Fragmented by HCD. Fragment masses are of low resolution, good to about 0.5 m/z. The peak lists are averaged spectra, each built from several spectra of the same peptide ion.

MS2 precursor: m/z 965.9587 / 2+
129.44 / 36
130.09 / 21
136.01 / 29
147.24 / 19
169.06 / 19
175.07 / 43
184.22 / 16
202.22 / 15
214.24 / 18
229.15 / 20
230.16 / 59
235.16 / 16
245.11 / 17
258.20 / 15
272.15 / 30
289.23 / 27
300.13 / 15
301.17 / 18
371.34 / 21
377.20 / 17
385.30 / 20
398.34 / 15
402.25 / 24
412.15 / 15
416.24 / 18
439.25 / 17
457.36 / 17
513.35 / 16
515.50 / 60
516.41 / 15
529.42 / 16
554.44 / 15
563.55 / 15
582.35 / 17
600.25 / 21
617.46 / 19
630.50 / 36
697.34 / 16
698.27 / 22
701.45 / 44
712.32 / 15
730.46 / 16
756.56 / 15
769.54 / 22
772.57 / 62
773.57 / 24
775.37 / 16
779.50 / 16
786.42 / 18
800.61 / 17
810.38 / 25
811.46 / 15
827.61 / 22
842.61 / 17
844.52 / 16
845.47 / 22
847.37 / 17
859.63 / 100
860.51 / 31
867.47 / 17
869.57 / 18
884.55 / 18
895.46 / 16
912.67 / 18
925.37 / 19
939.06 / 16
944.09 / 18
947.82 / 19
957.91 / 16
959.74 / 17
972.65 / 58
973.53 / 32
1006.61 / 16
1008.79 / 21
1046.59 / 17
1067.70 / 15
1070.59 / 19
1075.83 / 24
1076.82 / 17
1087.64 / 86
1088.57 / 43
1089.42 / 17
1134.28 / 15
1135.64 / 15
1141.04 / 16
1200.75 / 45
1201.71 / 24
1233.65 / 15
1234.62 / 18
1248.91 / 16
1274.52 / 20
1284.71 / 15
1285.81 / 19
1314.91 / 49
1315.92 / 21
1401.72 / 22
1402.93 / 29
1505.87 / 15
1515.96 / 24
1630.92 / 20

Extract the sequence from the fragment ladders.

From precursor m/z 965.9587 and charge 2+, the neutral mass comes to 1929.903 Da.

y series, read from the C-terminus, beginning at water plus a proton (19.018):
y1 175.07: +156.05 = R
y2 289.23: +114.16 = N
y3 402.25: +113.02 = L/I
y4 515.50: +113.25 = L/I
y5 630.50: +115.00 = D
y6 701.45: +70.95 = A
y7 772.57: +71.12 = A
y8 859.63: +87.06 = S
y9 972.65: +113.02 = L/I
y10 1087.64: +114.99 = D
y11 1200.75: +113.11 = L/I
y12 1314.91: +114.16 = N
y13 1401.72: +86.81 = S
y14 1515.96: +114.24 = N
y15 1630.92: +114.96 = D
Between the last y ion and the whole peptide (MH+): 299.99 = tentatively H + Y, or N + W, order unknown

Starting from a proton (1.007), the b series reads from the N-terminus:
b2 230.16: +229.15 = tentatively D + N, or K/Q + T, order unknown
b3 301.17: +71.01 = A
b4 416.24: +115.07 = D
b6 617.46: +201.22 = tentatively N + S, order unknown
b8 844.52: +227.06 = tentatively A + R, or K/Q + V, or L/I + N, order unknown

These steps get as far as {229.15}ADNSNLDLSAADLLNR, leaving the gaps open. L = Leu or Ile.

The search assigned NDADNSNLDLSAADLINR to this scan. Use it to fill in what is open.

ND weighs 229.070, for the gap of 229.15.
Peptide mass: 1929.903 Da (calculated).

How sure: very strong, 99%
Peak assignments: 175.07 y1, 289.23 y2, 402.25 y3, 515.50 y4, 630.50 y5, 701.45 y6, 772.57 y7, 859.63 y8, 972.65 y9, 1087.64 y10, 1200.75 y11, 1314.91 y12, 1401.72 y13, 1515.96 y14, 1630.92 y15, 230.16 b2, 301.17 b3, 416.24 b4, 617.46 b6, 844.52 b8, 385.30 y3-NH3, 1070.59 y10-NH3, 398.34 b4-H2O, 513.35 b5-NH3, 600.25 b6-NH3, 1284.71 b13-NH3, 202.22 a2, 842.61 y8-NH3 or y16-H2O++, 516.41 y4 isotope, 773.57 y7 isotope, 860.51 y8 isotope, 973.53 y9 isotope, 1088.57 y10 isotope, 1201.71 y11 isotope, 1315.92 y12 isotope